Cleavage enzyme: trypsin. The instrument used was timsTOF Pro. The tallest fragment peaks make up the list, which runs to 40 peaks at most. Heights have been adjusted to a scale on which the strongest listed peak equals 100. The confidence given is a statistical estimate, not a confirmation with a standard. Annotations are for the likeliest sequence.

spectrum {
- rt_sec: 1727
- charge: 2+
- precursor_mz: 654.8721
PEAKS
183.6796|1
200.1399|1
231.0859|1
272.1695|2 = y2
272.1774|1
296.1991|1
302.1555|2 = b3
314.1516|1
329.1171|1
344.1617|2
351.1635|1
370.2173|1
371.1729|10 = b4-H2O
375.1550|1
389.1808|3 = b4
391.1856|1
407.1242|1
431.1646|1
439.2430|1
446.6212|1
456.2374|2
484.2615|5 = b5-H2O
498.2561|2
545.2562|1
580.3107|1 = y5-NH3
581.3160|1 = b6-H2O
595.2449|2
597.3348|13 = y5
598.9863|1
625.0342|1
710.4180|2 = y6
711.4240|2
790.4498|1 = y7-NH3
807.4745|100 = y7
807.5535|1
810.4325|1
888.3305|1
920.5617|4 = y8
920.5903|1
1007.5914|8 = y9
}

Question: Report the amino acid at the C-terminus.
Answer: R (arginine).

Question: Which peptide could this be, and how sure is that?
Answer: GMLSIPLPVEPR
Confidence in the match: 0.99

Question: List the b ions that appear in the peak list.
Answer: b3 and b4.